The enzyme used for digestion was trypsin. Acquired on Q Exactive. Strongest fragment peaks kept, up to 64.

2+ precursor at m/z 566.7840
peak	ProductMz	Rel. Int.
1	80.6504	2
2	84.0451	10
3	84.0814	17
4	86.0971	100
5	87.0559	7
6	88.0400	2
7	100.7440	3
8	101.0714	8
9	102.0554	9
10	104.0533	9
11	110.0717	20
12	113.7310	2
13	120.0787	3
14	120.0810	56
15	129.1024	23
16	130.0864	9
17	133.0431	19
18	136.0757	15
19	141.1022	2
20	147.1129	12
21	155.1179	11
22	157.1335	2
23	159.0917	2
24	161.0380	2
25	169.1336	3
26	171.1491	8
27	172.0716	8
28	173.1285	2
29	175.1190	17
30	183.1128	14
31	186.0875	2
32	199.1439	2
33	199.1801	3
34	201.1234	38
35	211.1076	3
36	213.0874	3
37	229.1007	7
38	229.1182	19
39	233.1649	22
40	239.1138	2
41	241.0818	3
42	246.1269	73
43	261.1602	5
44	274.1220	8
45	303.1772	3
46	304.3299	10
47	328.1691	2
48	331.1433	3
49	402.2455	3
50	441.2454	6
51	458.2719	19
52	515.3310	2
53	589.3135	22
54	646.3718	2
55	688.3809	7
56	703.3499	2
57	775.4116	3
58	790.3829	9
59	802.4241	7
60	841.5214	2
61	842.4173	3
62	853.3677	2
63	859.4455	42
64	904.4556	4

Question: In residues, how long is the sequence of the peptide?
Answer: It contains 10 residues.

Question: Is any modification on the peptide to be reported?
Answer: Yes, list carbamidomethylation on C1.

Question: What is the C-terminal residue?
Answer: R (arginine).

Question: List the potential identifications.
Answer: C[Carbamidomethyl]LGNVMPVSR (confident, 99%)

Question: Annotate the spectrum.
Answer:
L/I immonium 86.10
N immonium 87.06
M immonium 104.05
a1 133.04
internal-GN 172.07
y1 175.12
internal-MP 229.10
a2 246.13
b2 274.12
internal-VMP 328.17
b3 331.14
y4-NH3 441.25
y4 458.27
y5 589.31
y6 688.38
y7 802.42
y8-NH3 842.42
y8 859.45

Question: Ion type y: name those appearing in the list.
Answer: y1, y4, y5, y6, y7 and y8.

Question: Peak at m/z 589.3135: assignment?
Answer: m/z 589.3135 = y5; the last 5 residues (MPVSR), charge 1+.

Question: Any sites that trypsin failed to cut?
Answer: No.

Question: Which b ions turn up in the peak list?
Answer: b2 and b3.